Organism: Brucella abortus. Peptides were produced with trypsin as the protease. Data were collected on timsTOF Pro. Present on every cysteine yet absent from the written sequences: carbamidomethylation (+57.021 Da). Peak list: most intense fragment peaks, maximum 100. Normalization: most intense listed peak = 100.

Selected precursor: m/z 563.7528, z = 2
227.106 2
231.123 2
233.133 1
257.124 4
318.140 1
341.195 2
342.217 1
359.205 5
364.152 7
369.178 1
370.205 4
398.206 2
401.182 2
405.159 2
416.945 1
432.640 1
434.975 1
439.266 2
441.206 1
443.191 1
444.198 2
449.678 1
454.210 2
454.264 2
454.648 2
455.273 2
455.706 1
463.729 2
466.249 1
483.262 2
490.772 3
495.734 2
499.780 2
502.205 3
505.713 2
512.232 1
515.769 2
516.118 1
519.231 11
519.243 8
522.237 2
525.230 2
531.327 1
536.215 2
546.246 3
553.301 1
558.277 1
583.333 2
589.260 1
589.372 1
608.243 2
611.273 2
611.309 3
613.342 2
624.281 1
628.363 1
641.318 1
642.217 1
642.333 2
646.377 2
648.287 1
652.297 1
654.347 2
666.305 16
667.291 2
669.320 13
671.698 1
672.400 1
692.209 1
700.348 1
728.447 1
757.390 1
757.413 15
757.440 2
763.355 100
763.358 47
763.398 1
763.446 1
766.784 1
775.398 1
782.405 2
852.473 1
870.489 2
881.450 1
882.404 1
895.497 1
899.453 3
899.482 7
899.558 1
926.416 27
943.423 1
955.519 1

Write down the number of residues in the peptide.
A total of 9 residues.

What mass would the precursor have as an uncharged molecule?
(m/z − 1.00728) × 2 = 1125.491 Da.

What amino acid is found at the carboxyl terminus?
The residue is arginine (R).

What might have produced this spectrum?
1. EAYPFCSPR (0.99)

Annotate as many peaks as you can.
m/z 341.195: y3-H2O
m/z 359.205: y3
m/z 364.152: b3
m/z 405.159: int PFC
m/z 443.191: b4-H2O
m/z 502.205: y4-NH3
m/z 519.231: y4
m/z 648.287: y5-H2O
m/z 666.305: y5
m/z 763.355: y6
m/z 926.416: y7

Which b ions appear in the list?
b3.